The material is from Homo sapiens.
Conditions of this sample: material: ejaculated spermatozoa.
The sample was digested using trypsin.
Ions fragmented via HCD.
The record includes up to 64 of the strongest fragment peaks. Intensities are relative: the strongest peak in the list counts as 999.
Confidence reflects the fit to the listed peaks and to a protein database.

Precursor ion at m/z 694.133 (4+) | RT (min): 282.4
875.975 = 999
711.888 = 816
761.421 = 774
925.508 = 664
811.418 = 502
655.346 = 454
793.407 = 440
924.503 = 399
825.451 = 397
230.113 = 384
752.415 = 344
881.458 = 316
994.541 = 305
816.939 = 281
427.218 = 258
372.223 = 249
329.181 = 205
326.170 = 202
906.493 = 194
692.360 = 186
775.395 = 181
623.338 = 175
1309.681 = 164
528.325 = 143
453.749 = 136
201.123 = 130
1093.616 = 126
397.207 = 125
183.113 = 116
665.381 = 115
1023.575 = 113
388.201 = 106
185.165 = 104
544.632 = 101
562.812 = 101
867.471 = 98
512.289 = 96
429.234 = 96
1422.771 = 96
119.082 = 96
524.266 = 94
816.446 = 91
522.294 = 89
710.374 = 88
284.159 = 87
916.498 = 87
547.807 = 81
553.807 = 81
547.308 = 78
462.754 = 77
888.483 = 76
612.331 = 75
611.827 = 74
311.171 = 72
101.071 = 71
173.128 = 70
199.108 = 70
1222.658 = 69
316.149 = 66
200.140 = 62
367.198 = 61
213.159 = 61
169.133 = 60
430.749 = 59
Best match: TPLDPVSTIVTQVLSEVIESHRPQK [0.60] or PTLDPVSTIVTQVLSEVIESHRPQK [0.35]
Precursor neutral mass: 2772.503 Da
Fragment ions for the leading candidate: 101.07 = imm(Q), 173.13 = internal VT-CO, 183.11 = internal VT-H2O, 185.17 = internal IV-CO, 199.11 = b2, 201.12 = internal VT, 213.16 = internal IV, 230.11 = internal TQ, 284.16 = internal PVS, 311.17 = internal VTQ-H2O, 316.15 = internal SEV, 326.17 = internal PLD, 329.18 = internal VTQ, 372.22 = y3, 427.22 = b4, 429.23 = internal VLSE, 522.29 = internal PLDPV, 524.27 = b5, 528.33 = y4, 547.31 = y9++, 547.81 = y9++ iso1, 611.83 = y10++, 612.33 = y10++ iso1, 623.34 = b6, 655.35 = y11++, 665.38 = y5, 692.36 = b7-H2O, 710.37 = b7, 711.89 = y12++, 752.42 = y6, 761.42 = y13++, 793.41 = b8-H2O, 811.42 = b8, 816.45 = y14-H2O++, 816.94 = y14-NH3++, 825.45 = y14++, 875.98 = y15++, 881.46 = y7, 906.49 = b9-H2O, 916.50 = y16-H2O++, 924.50 = b9, 925.51 = y16++, 994.54 = y8, 1023.58 = b10, 1093.62 = y9, 1222.66 = y10, 1309.68 = y11, 1422.77 = y12